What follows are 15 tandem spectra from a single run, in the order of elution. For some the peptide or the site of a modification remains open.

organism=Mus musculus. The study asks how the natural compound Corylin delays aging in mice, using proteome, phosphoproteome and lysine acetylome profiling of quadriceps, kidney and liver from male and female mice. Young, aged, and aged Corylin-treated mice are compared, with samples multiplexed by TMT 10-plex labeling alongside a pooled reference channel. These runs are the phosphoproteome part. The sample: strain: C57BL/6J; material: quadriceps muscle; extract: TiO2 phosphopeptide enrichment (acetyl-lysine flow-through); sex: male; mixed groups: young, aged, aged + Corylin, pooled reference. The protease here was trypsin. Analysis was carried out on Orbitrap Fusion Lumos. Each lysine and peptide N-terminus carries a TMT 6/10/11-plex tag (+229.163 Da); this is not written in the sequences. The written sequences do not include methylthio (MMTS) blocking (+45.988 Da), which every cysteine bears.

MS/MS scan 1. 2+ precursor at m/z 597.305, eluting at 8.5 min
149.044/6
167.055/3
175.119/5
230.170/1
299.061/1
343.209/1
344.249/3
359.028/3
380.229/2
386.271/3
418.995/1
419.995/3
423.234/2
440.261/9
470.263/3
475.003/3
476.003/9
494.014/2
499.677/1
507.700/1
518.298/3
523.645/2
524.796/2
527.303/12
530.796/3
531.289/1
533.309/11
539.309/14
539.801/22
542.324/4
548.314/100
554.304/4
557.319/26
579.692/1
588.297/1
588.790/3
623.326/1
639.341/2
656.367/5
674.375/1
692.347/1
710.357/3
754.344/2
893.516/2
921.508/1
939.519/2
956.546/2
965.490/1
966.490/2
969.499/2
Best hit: RSS[+79.9663]NPPAR, 80% or RS[+79.9663]SNPPAR, 20%
Protein's organism: Mus musculus
Annotated peaks (first sequence):
- 175.119: y1+
- 343.209: y3+
- 440.261: y4+
- 554.304: y5+
- 386.271: b1+
- 754.344: b4+
- 423.234: y4-NH3+
- 623.326: y6-H3PO4+
- 710.357: y7-H3PO4+
- 542.324: b3-H3PO4+
- 656.367: b4-H3PO4+
- 921.508: b7-H3PO4+
- 548.314: precursor-H3PO4++
- 588.297: precursor-H2O++
- 588.790: precursor-NH3++
- 230.170: cleaved tag

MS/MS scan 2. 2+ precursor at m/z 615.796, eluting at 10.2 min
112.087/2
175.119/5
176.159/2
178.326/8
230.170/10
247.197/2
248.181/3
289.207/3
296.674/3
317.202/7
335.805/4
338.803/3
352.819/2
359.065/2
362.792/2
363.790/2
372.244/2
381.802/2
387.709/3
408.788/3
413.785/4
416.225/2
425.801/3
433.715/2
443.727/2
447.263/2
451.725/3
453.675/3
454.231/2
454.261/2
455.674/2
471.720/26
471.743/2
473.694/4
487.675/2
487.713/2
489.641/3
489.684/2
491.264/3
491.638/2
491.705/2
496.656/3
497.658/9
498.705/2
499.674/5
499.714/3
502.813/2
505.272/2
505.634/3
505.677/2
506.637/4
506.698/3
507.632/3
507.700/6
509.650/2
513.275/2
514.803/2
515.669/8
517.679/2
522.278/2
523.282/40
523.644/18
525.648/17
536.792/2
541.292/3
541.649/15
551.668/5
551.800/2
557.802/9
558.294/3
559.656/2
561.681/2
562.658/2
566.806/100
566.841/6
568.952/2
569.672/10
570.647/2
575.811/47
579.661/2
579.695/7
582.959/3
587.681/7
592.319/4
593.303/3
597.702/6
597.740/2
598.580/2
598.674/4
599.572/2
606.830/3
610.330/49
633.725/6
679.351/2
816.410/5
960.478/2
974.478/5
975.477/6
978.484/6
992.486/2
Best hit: SHS[+79.9663]PPGPSR, 99%
Protein's organism: Mus musculus
Annotated peaks:
- 175.119: y1+
- 416.225: y4+
- 513.275: y5+
- 610.330: y6+
- 317.202: b1+
- 454.261: b2+
- 592.319: y6-H2O+
- 593.303: y6-NH3+
- 679.351: y7-H3PO4+
- 816.410: y8-H3PO4+
- 523.282: b3-H3PO4+
- 387.709: b6-H3PO4++
- 289.207: a1+
- 566.806: precursor-H3PO4++
- 112.087: Imm-R-NH3
- 230.170: cleaved tag

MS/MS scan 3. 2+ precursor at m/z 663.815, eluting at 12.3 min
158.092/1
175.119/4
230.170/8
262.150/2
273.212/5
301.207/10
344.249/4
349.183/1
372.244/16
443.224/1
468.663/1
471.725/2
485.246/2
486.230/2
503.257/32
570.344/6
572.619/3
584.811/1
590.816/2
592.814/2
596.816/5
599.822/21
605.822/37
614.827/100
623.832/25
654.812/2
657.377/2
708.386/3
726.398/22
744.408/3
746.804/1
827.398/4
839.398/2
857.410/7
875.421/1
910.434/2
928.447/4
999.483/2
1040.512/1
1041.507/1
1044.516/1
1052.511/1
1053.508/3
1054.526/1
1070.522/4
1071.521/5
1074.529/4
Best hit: AAPTSS[+79.9663]PGSSR, 99%
Protein's organism: Mus musculus
Annotated peaks:
- 175.119: y1+
- 262.150: y2+
- 349.183: y3+
- 503.257: y5+
- 301.207: b1+
- 372.244: b2+
- 570.344: b4+
- 657.377: b5+
- 158.092: y1-NH3+
- 485.246: y5-H2O+
- 486.230: y5-NH3+
- 857.410: y9-H3PO4+
- 928.447: y10-H3PO4+
- 726.398: b6-H3PO4+
- 1054.526: b10-H3PO4+
- 273.212: a1+
- 344.249: a2+
- 614.827: precursor-H3PO4++
- 654.812: precursor-H2O++
- 230.170: cleaved tag

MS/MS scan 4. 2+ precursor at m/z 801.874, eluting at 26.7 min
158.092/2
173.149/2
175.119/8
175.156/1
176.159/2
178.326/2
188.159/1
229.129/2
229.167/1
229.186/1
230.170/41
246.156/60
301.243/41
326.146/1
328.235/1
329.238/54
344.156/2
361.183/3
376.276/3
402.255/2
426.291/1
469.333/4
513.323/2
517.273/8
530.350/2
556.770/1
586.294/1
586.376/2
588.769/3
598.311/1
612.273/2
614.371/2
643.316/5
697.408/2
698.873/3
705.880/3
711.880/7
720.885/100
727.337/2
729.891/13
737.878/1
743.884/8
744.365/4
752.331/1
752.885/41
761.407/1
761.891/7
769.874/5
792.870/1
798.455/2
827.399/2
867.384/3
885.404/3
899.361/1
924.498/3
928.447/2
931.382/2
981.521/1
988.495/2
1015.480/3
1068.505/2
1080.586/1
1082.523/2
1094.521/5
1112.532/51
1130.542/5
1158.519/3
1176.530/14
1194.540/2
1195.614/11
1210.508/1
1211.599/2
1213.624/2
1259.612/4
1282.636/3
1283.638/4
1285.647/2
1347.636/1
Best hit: VPSTM[+15.9949]TGS[+79.9663]GVDAR, 95%
Protein's organism: Mus musculus
Annotated peaks:
- 175.119: y1+
- 246.156: y2+
- 361.183: y3+
- 517.273: y5+
- 329.238: b1+
- 426.291: b2+
- 513.323: b3+
- 614.371: b4+
- 761.407: b5+
- 158.092: y1-NH3+
- 229.129: y2-NH3+
- 344.156: y3-NH3+
- 586.294: y6-H3PO4+
- 643.316: y7-H3PO4+
- 744.365: y8-H3PO4+
- 1176.530: y12-H3PO4+
- 1210.508: y12-CH4SO+
- 588.769: y12-H3PO4++
- 697.408: b5-CH4SO+
- 798.455: b6-CH4SO+
- 988.495: b8-H3PO4+
- 1259.612: b11-H3PO4+
- 301.243: a1+
- 586.376: a4+
- 752.885: precursor-H3PO4++
- 769.874: precursor-CH4SO++
- 792.870: precursor-H2O++
- 230.170: cleaved tag

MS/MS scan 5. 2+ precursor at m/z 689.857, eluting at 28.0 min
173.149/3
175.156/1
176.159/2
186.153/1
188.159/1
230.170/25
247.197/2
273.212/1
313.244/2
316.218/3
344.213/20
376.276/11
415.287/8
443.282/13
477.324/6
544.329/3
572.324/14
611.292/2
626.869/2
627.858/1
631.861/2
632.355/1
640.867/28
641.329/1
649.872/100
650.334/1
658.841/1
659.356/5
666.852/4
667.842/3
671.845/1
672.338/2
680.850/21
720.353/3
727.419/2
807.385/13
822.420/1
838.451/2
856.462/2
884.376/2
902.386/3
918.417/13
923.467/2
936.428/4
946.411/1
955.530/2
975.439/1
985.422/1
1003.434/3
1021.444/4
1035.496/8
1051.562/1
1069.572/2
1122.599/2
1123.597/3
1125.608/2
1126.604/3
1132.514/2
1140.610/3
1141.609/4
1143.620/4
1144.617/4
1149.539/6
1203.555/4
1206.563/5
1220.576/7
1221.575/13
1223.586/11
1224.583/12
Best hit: NVESY[+79.9663]TK, 99%
Protein's organism: Mus musculus
Annotated peaks:
- 376.276: y1+
- 477.324: y2+
- 720.353: y3+
- 807.385: y4+
- 936.428: y5+
- 1035.496: y6+
- 344.213: b1+
- 443.282: b2+
- 572.324: b3+
- 659.356: b4+
- 902.386: b5+
- 1003.434: b6+
- 918.417: y5-H2O+
- 884.376: b5-H2O+
- 985.422: b6-H2O+
- 316.218: a1+
- 415.287: a2+
- 544.329: a3+
- 975.439: a6+
- 640.867: precursor-H3PO4++
- 680.850: precursor-H2O++
- 230.170: cleaved tag

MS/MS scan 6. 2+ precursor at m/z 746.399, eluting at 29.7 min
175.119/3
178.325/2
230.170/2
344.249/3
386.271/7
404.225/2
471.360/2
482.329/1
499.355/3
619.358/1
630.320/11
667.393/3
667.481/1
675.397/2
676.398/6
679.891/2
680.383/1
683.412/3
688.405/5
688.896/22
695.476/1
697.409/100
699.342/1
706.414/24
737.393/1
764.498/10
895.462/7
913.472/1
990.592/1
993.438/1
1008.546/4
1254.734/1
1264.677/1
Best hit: RIPVS[+79.9663]PEQTR, 99%
Protein's organism: Mus musculus
Annotated peaks:
- 175.119: y1+
- 404.225: y3+
- 630.320: y5+
- 993.438: y8+
- 386.271: b1+
- 499.355: b2+
- 695.476: b4+
- 699.342: y6-H3PO4+
- 895.462: y8-H3PO4+
- 1008.546: y9-H3PO4+
- 482.329: b2-NH3+
- 764.498: b5-H3PO4+
- 990.592: b7-H3PO4+
- 471.360: a2+
- 667.481: a4+
- 697.409: precursor-H3PO4++
- 737.393: precursor-H2O++
- 230.170: cleaved tag

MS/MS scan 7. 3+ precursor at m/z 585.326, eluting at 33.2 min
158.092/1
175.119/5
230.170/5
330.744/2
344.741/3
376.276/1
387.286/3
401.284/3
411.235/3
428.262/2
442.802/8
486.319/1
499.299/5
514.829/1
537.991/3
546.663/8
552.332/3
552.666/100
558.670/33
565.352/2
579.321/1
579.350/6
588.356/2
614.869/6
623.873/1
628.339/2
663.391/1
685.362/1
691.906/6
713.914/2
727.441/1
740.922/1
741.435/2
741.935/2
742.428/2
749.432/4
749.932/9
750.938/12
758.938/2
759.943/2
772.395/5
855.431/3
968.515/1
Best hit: TKLT[+79.9663]SGEAPGVR, 98%
Protein's organism: Mus musculus
Annotated peaks:
- 175.119: y1+
- 428.262: y4+
- 499.299: y5+
- 628.339: y6+
- 685.362: y7+
- 772.395: y8+
- 344.741: b2++
- 401.284: b3++
- 158.092: y1-NH3+
- 411.235: y4-NH3+
- 855.431: y9-H3PO4+
- 968.515: y10-H3PO4+
- 442.802: b4-H3PO4++
- 486.319: b5-H3PO4++
- 514.829: b6-H3PO4++
- 579.350: b7-H3PO4++
- 614.869: b8-H3PO4++
- 663.391: b9-H3PO4++
- 691.906: b10-H3PO4++
- 741.435: b11-H3PO4++
- 552.666: precursor-H3PO4+++
- 579.321: precursor-H2O+++
- 230.170: cleaved tag
- 741.935: b11-H3PO4++ M+1

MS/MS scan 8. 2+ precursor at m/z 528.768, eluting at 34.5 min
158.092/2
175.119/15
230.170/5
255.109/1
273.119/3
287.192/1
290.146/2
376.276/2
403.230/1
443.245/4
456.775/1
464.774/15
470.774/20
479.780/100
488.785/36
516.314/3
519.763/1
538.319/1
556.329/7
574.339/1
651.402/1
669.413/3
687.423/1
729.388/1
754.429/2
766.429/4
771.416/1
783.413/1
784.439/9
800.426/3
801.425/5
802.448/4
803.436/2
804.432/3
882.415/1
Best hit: GSS[+79.9663]LLDR, 40% or GSS[+79.9663]ILDR, 40% or GS[+79.9663]SLLDR, 20%
Annotated peaks (first sequence):
- 175.119: y1+
- 290.146: y2+
- 403.230: y3+
- 516.314: y4+
- 287.192: b1+
- 882.415: b6+
- 158.092: y1-NH3+
- 273.119: y2-NH3+
- 443.245: b3-H3PO4+
- 556.329: b4-H3PO4+
- 669.413: b5-H3PO4+
- 784.439: b6-H3PO4+
- 479.780: precursor-H3PO4++
- 519.763: precursor-H2O++
- 230.170: cleaved tag

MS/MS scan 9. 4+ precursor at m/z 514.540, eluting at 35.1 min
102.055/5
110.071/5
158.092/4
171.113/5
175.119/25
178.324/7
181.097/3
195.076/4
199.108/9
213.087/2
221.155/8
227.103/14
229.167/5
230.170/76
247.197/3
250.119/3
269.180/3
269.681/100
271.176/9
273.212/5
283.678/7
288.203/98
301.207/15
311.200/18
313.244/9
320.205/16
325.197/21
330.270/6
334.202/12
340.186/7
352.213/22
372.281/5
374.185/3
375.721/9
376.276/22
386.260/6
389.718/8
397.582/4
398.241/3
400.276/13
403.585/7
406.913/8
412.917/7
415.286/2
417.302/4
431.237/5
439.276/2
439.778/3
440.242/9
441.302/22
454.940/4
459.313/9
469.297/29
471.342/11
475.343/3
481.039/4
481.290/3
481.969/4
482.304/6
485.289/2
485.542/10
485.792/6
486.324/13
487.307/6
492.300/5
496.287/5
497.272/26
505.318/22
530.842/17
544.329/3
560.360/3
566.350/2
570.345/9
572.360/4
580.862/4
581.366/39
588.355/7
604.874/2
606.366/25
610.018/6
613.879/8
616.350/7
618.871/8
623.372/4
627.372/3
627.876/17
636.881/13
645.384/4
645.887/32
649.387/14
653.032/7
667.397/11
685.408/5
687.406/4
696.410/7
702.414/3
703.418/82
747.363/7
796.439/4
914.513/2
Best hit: AVS[+79.9663]PTETKPTEK, 99%
Protein's organism: Mus musculus
Annotated peaks:
- 376.276: y1+
- 505.318: y2+
- 606.366: y3+
- 703.418: y4+
- 352.213: y4++
- 530.842: y5++
- 581.366: y6++
- 645.887: y7++
- 696.410: y8++
- 301.207: b1+
- 400.276: b2+
- 487.307: y2-H2O+
- 588.355: y3-H2O+
- 685.408: y4-H2O+
- 572.360: y6-H2O++
- 636.881: y7-H2O++
- 687.406: y8-H2O++
- 469.297: b3-H3PO4+
- 566.350: b4-H3PO4+
- 667.397: b5-H3PO4+
- 747.363: b5-H2O+
- 796.439: b6-H3PO4+
- 627.876: b8-H3PO4++
- 273.212: a1+
- 372.281: a2+
- 102.055: Imm-E
- 230.170: cleaved tag

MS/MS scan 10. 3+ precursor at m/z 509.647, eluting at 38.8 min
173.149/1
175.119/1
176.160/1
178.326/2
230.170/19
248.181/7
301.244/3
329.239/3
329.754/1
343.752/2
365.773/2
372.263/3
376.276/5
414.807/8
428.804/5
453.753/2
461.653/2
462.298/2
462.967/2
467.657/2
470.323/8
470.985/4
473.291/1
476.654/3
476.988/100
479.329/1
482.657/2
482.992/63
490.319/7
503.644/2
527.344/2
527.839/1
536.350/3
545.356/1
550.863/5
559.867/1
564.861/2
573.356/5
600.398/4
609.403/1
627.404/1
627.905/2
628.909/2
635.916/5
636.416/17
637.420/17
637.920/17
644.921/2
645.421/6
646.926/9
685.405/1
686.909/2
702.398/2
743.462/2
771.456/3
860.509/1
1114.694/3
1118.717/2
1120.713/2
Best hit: VKGLT[+79.9663]NK, 99%
Protein's organism: Mus musculus
Annotated peaks:
- 376.276: y1+
- 490.319: y2+
- 329.239: b1+
- 343.752: b2++
- 372.263: b3++
- 428.804: b4++
- 473.291: y2-NH3+
- 573.356: y3-H3PO4+
- 743.462: y5-H3PO4+
- 550.863: y6-H3PO4++
- 470.323: b5-H3PO4++
- 527.344: b6-H3PO4++
- 301.244: a1+
- 476.988: precursor-H3PO4+++
- 503.644: precursor-H2O+++
- 230.170: cleaved tag

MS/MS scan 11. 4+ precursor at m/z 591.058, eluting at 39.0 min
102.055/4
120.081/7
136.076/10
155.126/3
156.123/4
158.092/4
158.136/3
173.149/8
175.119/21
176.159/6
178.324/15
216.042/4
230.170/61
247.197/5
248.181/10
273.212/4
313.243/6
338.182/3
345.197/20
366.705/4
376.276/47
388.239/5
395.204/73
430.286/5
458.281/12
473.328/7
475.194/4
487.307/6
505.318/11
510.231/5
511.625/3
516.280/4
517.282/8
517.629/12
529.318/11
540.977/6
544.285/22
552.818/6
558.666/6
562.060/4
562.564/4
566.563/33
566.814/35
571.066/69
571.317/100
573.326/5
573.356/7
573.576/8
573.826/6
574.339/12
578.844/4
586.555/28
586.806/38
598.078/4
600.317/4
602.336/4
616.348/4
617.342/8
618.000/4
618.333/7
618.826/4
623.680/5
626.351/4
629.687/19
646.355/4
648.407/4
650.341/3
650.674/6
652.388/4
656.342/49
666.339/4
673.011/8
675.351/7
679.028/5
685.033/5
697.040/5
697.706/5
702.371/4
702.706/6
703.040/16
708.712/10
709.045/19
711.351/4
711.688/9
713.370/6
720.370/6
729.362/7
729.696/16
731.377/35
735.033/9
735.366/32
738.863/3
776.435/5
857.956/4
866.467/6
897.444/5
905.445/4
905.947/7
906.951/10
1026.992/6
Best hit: DIASDYKY[+79.9663]KDGYR, 75% or DIASDY[+79.9663]KYKDGYR, 20%
Protein's organism: Mus musculus
Annotated peaks (first sequence):
- 175.119: y1+
- 338.182: y2+
- 395.204: y3+
- 510.231: y4+
- 544.285: y8+++
- 673.011: y12+++
- 345.197: b1+
- 458.281: b2+
- 529.318: b3+
- 616.348: b4+
- 731.377: b5+
- 626.351: b7++
- 618.000: b9+++
- 656.342: b10+++
- 675.351: b11+++
- 158.092: y1-NH3+
- 713.370: b5-H2O+
- 617.342: b7-H2O++
- 738.863: b8-H2O++
- 430.286: a2+
- 566.563: precursor-H3PO4++++
- 586.555: precursor-H2O++++
- 586.806: precursor-NH3++++
- 136.076: Imm-Y
- 216.042: Imm-Y(ph)
- 230.170: cleaved tag
- 566.814: precursor-H3PO4++++ M+1
- 618.333: b9+++ M+1

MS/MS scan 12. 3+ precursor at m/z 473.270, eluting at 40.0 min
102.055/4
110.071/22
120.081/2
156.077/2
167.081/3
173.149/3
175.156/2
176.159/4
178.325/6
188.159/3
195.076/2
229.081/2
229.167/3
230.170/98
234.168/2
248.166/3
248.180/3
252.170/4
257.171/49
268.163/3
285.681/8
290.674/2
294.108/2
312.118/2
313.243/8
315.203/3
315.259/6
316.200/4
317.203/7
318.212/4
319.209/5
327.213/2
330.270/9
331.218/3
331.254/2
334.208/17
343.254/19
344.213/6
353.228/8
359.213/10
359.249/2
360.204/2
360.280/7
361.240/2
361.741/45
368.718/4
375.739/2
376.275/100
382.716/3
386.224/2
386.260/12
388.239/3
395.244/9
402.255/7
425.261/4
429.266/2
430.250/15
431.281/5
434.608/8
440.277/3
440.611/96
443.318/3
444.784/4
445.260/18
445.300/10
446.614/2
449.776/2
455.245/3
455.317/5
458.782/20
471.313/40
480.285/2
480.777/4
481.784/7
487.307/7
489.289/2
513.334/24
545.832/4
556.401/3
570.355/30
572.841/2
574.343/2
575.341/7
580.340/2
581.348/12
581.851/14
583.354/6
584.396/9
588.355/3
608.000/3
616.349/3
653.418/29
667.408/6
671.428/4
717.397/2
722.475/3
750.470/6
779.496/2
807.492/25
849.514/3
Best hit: LQLS[+79.9663]PGHK, 99%
Protein's organism: Mus musculus
Annotated peaks:
- 376.275: y1+
- 513.334: y2+
- 257.171: y2++
- 570.355: y3+
- 285.681: y3++
- 667.408: y4+
- 334.208: y4++
- 343.254: b1+
- 471.313: b2+
- 584.396: b3+
- 359.249: y1-NH3+
- 368.718: y5-H3PO4++
- 849.514: y6-H3PO4+
- 425.261: y6-H3PO4++
- 489.289: y7-H3PO4++
- 653.418: b4-H3PO4+
- 750.470: b5-H3PO4+
- 807.492: b6-H3PO4+
- 315.259: a1+
- 443.318: a2+
- 556.401: a3+
- 440.611: precursor-H3PO4+++
- 110.071: Imm-H
- 230.170: cleaved tag

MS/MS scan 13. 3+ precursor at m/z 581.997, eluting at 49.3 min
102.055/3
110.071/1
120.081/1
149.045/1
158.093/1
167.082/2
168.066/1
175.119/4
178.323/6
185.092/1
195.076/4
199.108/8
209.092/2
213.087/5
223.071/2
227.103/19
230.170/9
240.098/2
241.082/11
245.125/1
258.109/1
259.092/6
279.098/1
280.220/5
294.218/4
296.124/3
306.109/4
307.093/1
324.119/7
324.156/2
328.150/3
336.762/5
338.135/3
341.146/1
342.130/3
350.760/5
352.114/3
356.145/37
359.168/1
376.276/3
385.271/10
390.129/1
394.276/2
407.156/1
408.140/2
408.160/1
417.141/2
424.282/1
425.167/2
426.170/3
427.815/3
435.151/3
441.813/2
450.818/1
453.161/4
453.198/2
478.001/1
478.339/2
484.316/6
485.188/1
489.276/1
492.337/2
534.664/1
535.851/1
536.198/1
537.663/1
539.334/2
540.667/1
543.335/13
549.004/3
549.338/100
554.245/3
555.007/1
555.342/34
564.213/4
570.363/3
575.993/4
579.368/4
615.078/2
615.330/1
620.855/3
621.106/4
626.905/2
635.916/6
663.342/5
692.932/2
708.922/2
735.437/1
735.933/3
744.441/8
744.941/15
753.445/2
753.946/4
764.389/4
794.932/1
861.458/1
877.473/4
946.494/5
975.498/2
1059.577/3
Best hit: KLS[+79.9663]LTSSLNSR, 99%
Protein's organism: Mus musculus
Annotated peaks:
- 175.119: y1+
- 489.276: y4+
- 663.342: y6+
- 764.389: y7+
- 877.473: y8+
- 294.218: b1++
- 350.760: b2++
- 158.093: y1-NH3+
- 245.125: y2-NH3+
- 359.168: y3-NH3+
- 946.494: y9-H3PO4+
- 1059.577: y10-H3PO4+
- 385.271: b3-H3PO4++
- 441.813: b4-H3PO4++
- 492.337: b5-H3PO4++
- 535.851: b6-H3PO4++
- 579.368: b7-H3PO4++
- 635.916: b8-H3PO4++
- 692.932: b9-H3PO4++
- 549.338: precursor-H3PO4+++
- 575.993: precursor-H2O+++
- 230.170: cleaved tag

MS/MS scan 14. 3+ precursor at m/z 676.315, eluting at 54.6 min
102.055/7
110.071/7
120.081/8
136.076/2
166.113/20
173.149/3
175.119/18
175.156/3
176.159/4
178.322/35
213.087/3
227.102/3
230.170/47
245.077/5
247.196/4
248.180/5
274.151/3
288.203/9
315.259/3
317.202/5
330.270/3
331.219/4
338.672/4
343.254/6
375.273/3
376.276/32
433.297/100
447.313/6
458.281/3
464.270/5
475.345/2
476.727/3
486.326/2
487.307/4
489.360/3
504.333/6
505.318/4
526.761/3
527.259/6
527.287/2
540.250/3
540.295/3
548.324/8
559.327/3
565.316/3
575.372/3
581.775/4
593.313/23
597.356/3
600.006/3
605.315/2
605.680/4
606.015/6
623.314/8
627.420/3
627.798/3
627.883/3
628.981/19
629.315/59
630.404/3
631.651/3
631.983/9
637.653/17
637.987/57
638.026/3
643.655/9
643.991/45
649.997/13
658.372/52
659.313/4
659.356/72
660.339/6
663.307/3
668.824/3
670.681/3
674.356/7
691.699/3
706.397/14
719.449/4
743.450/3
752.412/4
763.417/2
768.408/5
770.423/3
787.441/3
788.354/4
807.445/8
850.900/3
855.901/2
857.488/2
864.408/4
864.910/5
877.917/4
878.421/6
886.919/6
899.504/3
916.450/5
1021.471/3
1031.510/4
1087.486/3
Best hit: SFELTTS[+79.9663]FEESERR, 65% or SFELTT[+79.9663]SFEESERR, 25%
Protein's organism: Mus musculus
Annotated peaks (first sequence):
- 175.119: y1+
- 331.219: y2+
- 166.113: y2++
- 274.151: y4++
- 338.672: y5++
- 476.727: y7++
- 317.202: b1+
- 464.270: b2+
- 593.313: b3+
- 706.397: b4+
- 807.445: b5+
- 659.313: y5-NH3+
- 788.354: y6-NH3+
- 1021.471: y8-H3PO4+
- 668.824: y11-H3PO4++
- 877.917: b13-H3PO4++
- 565.316: a3+
- 643.655: precursor-H3PO4+++
- 102.055: Imm-E
- 120.081: Imm-F
- 230.170: cleaved tag
- 878.421: b13-H3PO4++ M+1

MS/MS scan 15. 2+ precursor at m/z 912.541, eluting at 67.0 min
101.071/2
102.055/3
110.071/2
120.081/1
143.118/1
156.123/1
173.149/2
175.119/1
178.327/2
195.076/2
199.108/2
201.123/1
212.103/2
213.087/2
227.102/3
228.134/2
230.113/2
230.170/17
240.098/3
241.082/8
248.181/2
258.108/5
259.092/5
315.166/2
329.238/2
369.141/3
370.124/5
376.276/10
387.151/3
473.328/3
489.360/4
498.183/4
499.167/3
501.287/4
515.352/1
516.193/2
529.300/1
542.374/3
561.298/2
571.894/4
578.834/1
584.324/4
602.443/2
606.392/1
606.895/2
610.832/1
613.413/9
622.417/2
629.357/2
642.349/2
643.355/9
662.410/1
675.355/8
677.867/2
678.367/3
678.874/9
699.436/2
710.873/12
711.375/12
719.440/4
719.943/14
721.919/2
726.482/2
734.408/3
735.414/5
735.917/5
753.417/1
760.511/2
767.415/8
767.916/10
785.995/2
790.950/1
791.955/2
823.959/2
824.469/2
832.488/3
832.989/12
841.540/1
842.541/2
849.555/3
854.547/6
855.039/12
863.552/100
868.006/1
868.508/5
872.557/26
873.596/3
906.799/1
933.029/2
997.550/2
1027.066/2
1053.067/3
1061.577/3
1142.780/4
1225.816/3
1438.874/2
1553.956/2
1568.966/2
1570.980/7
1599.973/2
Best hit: VGDT[+79.9663]LRLSAIIK, 99%
Protein's organism: Mus musculus
Annotated peaks:
- 376.276: y1+
- 489.360: y2+
- 602.443: y3+
- 760.511: y5+
- 873.596: y6+
- 515.352: y7++
- 1142.780: y8+
- 571.894: y8++
- 329.238: b1+
- 501.287: b3+
- 1225.816: y9-H3PO4+
- 613.413: y9-H3PO4++
- 699.436: y11-H3PO4++
- 584.324: b4-H3PO4+
- 863.552: precursor-H3PO4++
- 230.170: cleaved tag